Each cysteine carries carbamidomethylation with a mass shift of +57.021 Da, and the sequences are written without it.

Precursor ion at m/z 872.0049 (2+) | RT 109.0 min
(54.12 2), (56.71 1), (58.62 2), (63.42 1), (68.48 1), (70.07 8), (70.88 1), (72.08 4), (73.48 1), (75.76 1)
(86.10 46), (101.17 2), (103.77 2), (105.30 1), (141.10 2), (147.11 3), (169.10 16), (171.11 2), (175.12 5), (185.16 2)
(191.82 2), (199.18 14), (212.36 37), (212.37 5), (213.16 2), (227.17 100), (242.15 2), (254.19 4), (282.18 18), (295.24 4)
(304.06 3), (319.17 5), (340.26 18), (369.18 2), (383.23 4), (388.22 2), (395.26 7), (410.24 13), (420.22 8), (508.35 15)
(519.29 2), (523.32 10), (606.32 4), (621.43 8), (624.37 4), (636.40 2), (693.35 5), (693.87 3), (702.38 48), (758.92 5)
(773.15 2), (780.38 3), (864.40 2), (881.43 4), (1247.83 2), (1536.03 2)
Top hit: LLIPAIQLTSSSVTGSR, probability 99%
Modifications: none | Molecular formula: C76H135N21O25 | Calculated mass: 1741.9938 Da | Precursor mass error: +0.8 ppm | Explained intensity: 79% | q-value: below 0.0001 | Protein match: Alpha-aminoadipate reductase (CNAG_03588, J9VYK4) | Protein positions: 412-428 | Protein's organism: Cryptococcus neoformans
Fragment assignments: 227.17 [b2] | 702.38 [y14++] | 86.10 [immonium L/I] | 282.18 [internal-IPA] | 340.26 [b3] | 169.10 [internal-PA] | 508.35 [b5] | 199.18 [a2] | 410.24 [internal-PAIQ] | 523.32 [internal-PAIQL] | 70.07 [immonium P] | 420.22 [y4] | 621.43 [b6] | 395.26 [internal-LIPA] | 319.17 [y3] | 758.92 [y15++] | 175.12 [y1] | 693.35 [y7] | 606.32 [y6] | 72.08 [immonium V] | 881.43 [y9] | 624.37 [internal-PAIQLT] | 780.38 [y8] | 693.87 [y14-NH3++] | 519.29 [y5] | 242.15 [internal-IQ] | 864.40 [y9-NH3] | 141.10 [internal-PA-CO]

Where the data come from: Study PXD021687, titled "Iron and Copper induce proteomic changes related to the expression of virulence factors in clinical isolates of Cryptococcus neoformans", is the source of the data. Taxonomy: Cryptococcus neoformans VNI. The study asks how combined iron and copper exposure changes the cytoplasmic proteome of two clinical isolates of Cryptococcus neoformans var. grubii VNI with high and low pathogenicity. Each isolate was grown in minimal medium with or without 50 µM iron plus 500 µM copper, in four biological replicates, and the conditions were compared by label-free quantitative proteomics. Cells were broken by bead beating in lysis buffer and the cytoplasmic extract was cleaned on a concentrator gel. Proteins were reduced, alkylated and digested in-gel with trypsin. Label-free nanoLC-MS/MS was run on an EASY-nLC1000 with a Q Exactive HF. The enzyme used for digestion was trypsin. Mass spectrometer used: Q Exactive HF.